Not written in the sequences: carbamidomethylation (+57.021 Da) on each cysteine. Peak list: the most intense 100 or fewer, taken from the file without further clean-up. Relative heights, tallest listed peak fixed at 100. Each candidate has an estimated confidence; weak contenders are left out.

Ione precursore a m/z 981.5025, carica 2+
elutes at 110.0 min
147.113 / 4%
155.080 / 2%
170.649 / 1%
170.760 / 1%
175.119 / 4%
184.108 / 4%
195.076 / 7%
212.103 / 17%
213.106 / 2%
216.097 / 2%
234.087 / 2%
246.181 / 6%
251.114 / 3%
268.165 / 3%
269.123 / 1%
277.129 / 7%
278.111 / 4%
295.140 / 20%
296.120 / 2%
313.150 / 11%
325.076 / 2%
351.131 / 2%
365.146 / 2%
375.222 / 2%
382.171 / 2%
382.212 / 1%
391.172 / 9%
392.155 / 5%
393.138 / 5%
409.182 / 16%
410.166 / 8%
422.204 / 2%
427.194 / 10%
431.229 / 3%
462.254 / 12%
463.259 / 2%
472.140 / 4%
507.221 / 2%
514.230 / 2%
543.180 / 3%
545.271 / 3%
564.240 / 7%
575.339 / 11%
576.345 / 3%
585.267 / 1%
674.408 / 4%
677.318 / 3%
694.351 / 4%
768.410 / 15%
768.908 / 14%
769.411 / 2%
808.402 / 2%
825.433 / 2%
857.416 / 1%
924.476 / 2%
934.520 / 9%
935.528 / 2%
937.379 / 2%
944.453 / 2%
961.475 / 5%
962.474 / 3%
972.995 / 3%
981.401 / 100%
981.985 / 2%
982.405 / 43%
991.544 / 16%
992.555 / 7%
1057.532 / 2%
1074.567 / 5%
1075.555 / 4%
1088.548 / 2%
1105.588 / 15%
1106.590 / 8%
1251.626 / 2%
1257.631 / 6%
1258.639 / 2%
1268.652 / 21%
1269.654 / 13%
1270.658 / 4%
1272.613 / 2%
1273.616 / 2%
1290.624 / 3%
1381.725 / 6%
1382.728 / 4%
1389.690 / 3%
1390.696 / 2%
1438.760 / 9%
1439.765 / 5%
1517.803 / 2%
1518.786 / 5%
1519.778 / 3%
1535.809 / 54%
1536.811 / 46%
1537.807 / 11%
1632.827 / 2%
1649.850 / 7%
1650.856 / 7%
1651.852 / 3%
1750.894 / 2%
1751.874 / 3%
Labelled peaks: 147.113 y1, 246.181 y2, 375.222 y3, 462.254 y4, 575.339 y5, 674.408 y6, 934.520 y8, 991.544 y9, 1105.588 y10, 1268.652 y11, 1381.725 y12, 1438.760 y13, 1535.809 y14, 768.410 y14^2, 1649.850 y15, 825.433 y15^2, 1750.894 y16, 924.476 y17^2, 212.103 b2, 313.150 b3, 427.194 b4, 694.351 b7, 857.416 b8, 1088.548 y10-NH3, 1251.626 y11-NH3, 1517.803 y14-H2O, 1518.786 y14-NH3, 1632.827 y15-NH3, 195.076 b2-NH3, 295.140 b3-H2O, 296.120 b3-NH3, 409.182 b4-H2O, 410.166 b4-NH3, 507.221 b5-NH3, 564.240 b6-NH3, 677.318 b7-NH3, 184.108 a2, 972.995 precursor-NH3^2, 155.080 internal-PG, 216.097 internal-TN, 268.165 internal-PGL, 269.123 internal-NPG, 278.111 internal-YN, 431.229 internal-PGLY, 545.271 internal-PGLYN, 213.106 b2 M+1, 463.259 y4 M+1, 576.345 y5 M+1, 768.908 y14^2 M+1, 769.411 y14^2 M+2, 935.528 y8 M+1, 992.555 y9 M+1, 1106.590 y10 M+1, 1269.654 y11 M+1, 1270.658 y11 M+2, 1382.728 y12 M+1, 1439.765 y13 M+1, 1519.778 y14-NH3 M+1, 1536.811 y14 M+1, 1537.807 y14 M+2, 1650.856 y15 M+1, 1651.852 y15 M+2
Candidate sequences:
* NPTNPGLYNGPYVISEVK (99%)
Molecular formula: C89H136N22O28
Precursor error: +0.5 ppm
Bond coverage: 16 of 17
Protein: ABC transporter substrate-binding protein (B9G79_08215, A0A1Z3N7X4)
Organism: Bdellovibrio bacteriovorus

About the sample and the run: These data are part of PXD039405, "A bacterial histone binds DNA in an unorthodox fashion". The sample: organism: Bdellovibrio bacteriovorus; material: cells; extract: whole cell extract; method: Q Exactive, HCD, 120 min gradient. Protein cleavage by trypsin. Fragmentation type: HCD.